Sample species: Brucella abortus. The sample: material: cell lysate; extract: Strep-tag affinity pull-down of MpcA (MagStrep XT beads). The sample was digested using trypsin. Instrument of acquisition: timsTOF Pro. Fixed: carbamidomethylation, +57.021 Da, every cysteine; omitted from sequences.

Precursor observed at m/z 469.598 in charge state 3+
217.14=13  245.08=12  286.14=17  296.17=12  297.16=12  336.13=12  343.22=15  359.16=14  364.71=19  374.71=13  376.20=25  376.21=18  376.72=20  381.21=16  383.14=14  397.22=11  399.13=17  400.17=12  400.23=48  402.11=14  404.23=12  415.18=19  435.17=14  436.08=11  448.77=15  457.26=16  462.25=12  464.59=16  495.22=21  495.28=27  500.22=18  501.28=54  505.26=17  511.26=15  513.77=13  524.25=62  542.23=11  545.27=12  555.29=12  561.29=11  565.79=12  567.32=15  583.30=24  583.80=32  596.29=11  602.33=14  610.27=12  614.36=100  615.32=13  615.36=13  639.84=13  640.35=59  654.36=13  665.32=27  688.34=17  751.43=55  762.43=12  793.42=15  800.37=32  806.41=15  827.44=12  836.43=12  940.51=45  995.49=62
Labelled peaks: y3 (400.23) | y4 (501.28) | y5 (614.36) | y6 (751.43) | y6²⁺ (376.21) | y8 (995.49) | y10²⁺ (583.30) | y11²⁺ (639.84) | b7 (793.42) | b7²⁺ (397.22) | b9-H2O²⁺ (495.28) | int. GLD (286.14) | int. LDEH (495.22) | y10²⁺ M+1 (583.80)
Proposed peptide: KLGLDEHLTPQR
Conf.: confident
Backbone bonds with an ion: 7 of 11; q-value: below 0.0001; Protein: Fe-S metabolism associated domain-containing protein (BruAb1_0596, Q57EG0); Protein's organism: Brucella abortus; Stretches of unproven order: G3-L4, D5-E6, P10-R12